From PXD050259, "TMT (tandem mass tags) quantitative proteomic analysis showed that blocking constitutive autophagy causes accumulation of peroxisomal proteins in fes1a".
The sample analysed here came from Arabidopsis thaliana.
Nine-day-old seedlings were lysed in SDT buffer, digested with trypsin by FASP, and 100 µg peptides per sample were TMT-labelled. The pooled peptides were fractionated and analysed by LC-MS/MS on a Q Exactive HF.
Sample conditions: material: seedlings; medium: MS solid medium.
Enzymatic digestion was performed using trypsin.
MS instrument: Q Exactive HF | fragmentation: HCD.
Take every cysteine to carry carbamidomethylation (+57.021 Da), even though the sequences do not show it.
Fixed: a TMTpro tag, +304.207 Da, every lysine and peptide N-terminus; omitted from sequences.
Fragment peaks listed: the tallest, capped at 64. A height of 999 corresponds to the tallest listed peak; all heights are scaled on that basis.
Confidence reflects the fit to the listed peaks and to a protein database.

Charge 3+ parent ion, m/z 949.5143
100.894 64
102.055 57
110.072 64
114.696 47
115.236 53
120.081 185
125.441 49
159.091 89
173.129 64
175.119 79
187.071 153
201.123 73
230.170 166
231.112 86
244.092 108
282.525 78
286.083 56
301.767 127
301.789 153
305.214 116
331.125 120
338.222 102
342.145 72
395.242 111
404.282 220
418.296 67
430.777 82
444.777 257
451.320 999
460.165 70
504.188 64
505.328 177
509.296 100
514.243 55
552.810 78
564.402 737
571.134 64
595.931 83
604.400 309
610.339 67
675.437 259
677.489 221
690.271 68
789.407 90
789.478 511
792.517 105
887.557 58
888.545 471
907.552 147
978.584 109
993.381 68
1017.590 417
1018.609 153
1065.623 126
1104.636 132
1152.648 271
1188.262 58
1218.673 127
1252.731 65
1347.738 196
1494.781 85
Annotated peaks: 451.320 y1 | 564.402 y2 | 789.478 b5 | 888.545 b6 | 1017.590 b7 | 604.400 b3 | 1152.648 y8 | 675.437 b4 | 677.489 y3 | 404.282 b1 | 120.081 imm F | 505.328 b2 | 187.071 int GE | 907.552 y5 | 1104.636 b8 | 1218.673 b10 | 1065.623 y7 | 331.125 int ESGG | 305.214 tag ion | 978.584 y6 | 244.092 int GGE | 792.517 y4 | 1494.781 b12 | 201.123 int TV | 173.129 int TV-CO | 102.055 imm E
Plausible peptides: {"VTVANVESGGEFTVSSADDILK": 0.99}
Intensity explained: 67%; Backbone bonds with an ion: 18 of 21; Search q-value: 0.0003; Neutral mass: 2845.521 Da